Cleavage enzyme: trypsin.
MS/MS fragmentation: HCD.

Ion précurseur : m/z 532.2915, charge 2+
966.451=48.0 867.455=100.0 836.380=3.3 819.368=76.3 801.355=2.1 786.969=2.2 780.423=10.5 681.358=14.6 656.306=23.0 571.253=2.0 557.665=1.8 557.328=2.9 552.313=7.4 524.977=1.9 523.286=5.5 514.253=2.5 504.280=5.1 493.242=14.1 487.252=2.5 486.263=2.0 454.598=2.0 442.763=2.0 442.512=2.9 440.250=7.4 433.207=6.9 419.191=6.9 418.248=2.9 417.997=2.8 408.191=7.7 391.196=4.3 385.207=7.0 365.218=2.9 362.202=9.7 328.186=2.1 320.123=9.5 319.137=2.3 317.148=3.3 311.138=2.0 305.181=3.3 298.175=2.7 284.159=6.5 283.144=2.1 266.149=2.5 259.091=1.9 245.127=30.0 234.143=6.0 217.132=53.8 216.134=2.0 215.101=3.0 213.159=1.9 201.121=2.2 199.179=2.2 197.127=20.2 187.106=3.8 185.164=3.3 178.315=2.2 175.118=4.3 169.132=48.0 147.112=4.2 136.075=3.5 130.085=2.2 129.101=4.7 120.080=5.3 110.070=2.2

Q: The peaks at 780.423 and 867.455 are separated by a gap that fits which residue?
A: The residue matching the gap of 87.032 is serine (S), residue mass 87.032.

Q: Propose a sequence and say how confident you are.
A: PVSVEYITR
Confidence: near certain

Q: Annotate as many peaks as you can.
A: 175.118 y1 | 552.313 y4 | 681.358 y5 | 780.423 y6 | 867.455 y7 | 197.127 b2 | 284.159 b3 | 266.149 b3-H2O | 365.218 b4-H2O | 169.132 a2 | 523.286 p-H2O++ | 136.075 immonium Y

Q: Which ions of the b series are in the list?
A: b2 and b3.

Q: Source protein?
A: 20S proteasome subunit alpha 4 (Rt10032_c17g5890, A0A511KNB1, Rhodotorula toruloides), residues 102 to 110; it is shared, with other genes numbering 2.